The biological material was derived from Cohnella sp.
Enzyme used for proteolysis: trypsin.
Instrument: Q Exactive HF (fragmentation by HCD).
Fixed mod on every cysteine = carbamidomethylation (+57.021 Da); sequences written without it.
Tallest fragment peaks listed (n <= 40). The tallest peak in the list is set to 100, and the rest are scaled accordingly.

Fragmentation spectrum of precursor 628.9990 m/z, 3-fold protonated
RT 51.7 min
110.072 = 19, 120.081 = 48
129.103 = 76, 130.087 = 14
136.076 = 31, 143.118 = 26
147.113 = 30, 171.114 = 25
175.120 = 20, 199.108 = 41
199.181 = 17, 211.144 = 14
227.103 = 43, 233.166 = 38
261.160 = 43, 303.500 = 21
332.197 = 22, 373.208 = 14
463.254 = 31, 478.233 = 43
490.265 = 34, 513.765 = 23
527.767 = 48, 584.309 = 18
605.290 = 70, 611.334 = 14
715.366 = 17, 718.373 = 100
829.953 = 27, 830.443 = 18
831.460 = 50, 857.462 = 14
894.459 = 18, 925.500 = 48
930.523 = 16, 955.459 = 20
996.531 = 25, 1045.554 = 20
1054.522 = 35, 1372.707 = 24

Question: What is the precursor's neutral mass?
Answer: Neutral mass = 3 × (m/z − 1.00728) = 1883.975 Da.

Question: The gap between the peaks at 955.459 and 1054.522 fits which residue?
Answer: For a gap of 99.063, the match is valine (V), with residue mass 99.068.

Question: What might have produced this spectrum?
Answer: PETGKPMVDVILDSAGQK - 99%

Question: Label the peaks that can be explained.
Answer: y7 (718.373) | y1-H2O (129.103) | y6 (605.290) | y8 (831.460) | b10²⁺ (527.767) | b2 (227.103) | b9²⁺ (478.233) | a2 (199.108) | b10 (1054.522) | y5 (490.265) | y1 (147.113) | y16²⁺ (829.953) | y13 (1372.707) | y3 (332.197) | y10 (1045.554) | b9 (955.459) | b11²⁺ (584.309) | y17²⁺ (894.459) | y9 (930.523) | y1-NH3 (130.087)

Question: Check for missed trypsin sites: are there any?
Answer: No missed cleavages.